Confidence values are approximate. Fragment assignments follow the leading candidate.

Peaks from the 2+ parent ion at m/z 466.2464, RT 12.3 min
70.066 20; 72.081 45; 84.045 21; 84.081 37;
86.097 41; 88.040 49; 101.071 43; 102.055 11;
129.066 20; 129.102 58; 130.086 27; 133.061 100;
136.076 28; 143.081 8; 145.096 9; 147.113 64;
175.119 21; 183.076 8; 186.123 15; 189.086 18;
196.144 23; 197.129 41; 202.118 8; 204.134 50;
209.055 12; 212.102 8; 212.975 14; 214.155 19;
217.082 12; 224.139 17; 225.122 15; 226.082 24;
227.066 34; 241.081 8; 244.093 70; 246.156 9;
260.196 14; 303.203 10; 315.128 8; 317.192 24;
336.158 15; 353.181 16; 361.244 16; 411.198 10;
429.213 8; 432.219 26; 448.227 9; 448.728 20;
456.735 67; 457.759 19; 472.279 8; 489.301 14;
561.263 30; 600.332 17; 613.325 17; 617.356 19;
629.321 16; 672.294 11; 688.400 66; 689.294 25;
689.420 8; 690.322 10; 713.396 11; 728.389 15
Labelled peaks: 147.113 is y1 +K, 260.196 is y2 +L, 361.244 is y3 +T, 489.301 is y4 +Q, 617.356 is y5 +Q, 688.400 is y6 +A, 244.093 is b2 +DQ, 315.128 is b3 +A, 672.294 is b6 +QQT, 129.102 is y1-H2O, 130.086 is y1-NH3, 472.279 is y4-NH3, 600.332 is y5-NH3, 226.082 is b2-H2O, 227.066 is b2-NH3, 88.040 is a1, 84.045 is Imm-Q-NH3, 84.081 is Imm-K-NH3, 86.097 is Imm-L/I, 101.071 is Imm-Q
Match: DQAQQTLK
P(correct): 99%
Mods: none | Calculated monoisotopic mass: 930.4771 Da | Backbone bonds with an ion: 6 of 7 | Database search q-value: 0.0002 | Precursor neutral mass: 930.478 Da | Order not fixed by the main ion series: D1-Q2

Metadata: The origin of the sample is Bos taurus. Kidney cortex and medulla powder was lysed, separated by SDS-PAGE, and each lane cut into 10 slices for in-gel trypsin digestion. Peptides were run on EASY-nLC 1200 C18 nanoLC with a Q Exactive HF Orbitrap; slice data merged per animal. Sample conditions: strain: German Holstein; material: kidney cortex and medulla; medium: total mixed ration, 15% crude protein. Digested with trypsin. Spectrometer: Q Exactive HF.